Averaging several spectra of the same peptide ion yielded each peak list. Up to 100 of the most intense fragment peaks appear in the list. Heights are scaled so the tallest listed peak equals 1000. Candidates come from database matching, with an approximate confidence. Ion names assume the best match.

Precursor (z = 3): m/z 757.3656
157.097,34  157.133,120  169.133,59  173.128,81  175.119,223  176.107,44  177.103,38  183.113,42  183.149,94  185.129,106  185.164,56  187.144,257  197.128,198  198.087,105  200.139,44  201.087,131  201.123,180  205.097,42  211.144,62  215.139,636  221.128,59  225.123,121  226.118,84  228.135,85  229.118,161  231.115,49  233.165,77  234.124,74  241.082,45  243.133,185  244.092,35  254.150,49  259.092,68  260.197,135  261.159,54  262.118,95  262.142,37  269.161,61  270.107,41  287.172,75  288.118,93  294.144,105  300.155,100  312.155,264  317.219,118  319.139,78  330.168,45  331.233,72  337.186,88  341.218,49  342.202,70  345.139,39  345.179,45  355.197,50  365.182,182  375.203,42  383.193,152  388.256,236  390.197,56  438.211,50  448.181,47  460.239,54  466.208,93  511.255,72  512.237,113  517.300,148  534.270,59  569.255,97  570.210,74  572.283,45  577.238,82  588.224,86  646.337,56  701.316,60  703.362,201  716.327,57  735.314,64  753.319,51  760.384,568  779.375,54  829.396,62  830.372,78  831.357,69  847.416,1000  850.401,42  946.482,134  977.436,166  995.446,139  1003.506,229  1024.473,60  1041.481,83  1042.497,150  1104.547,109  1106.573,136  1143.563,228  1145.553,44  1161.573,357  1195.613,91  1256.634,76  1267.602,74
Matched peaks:
260.197 → y2 +LK
331.233 → y3 +A
388.256 → y4 +G
517.300 → y5 +E
646.337 → y6 +E
703.362 → y7 +G
760.384 → y8 +G
847.416 → y9 +S
946.482 → y10 +V
1003.506 → y11 +G
1104.547 → y12 +T
1161.573 → y13 +G
243.133 → b2 +EL
330.168 → b3 +S
1267.602 → b12
829.396 → y9-H2O
1143.563 → y13-H2O
572.283 → y13-H2O(2+)
1256.634 → y14-H2O
225.123 → b2-H2O
312.155 → b3-H2O
383.193 → b4-H2O
512.237 → b5-H2O
569.255 → b6-H2O
716.327 → b7-H2O
831.357 → b8-H2O
215.139 → a2
157.097 → int. GV
157.133 → int. AL-CO
173.128 → int. LS-CO
177.103 → int. GF-CO
183.113 → int. LS-H2O
185.129 → int. AL
201.087 → int. AE
201.123 → int. LS
205.097 → int. GF
233.165 → int. FI-CO
241.082 → int. EE-H2O
244.092 → int. GGE
259.092 → int. EE
261.159 → int. FI
270.107 → int. SAE-H2O
288.118 → int. SAE
345.139 → int. SAEG
345.179 → int. TGVS
Proposed peptides:
  ELSAEGFN[Deamidated]FIGTGVSGGEEGALK (99%)
Mods: deamidation on N8
Share of listed intensity explained: 59%

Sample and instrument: The sample derives from Escherichia coli. Ion dissociation was performed by HCD.